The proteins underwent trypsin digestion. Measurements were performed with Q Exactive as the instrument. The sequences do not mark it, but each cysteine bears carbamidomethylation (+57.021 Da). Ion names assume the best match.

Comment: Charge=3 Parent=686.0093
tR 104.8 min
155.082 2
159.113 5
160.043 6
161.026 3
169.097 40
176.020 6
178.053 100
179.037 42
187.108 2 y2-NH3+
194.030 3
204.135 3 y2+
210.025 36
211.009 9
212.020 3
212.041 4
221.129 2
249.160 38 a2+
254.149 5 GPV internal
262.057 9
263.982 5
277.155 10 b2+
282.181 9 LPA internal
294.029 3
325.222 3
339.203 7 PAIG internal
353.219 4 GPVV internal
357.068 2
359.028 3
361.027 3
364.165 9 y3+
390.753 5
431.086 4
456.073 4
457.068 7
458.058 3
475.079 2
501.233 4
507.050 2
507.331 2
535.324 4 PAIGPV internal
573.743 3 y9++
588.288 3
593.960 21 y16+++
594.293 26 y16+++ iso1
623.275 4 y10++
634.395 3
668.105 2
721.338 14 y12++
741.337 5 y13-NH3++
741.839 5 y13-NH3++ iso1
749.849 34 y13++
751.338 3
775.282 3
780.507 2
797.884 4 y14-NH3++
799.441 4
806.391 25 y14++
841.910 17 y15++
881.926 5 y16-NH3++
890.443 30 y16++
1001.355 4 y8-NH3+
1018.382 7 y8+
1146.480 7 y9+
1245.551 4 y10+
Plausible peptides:
* YLPAIGPVVKQDCNHCGK | confident, 99%
Mods: only the fixed ones; Elemental formula: C89H142N26O26S2; Mass error: +1.5 ppm; Intensity explained: 47%; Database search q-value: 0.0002; Observed mass: 2055.006 Da; Residues whose order the peaks leave open: Y1-L2, P7-V8, Q11-H15, G17-K18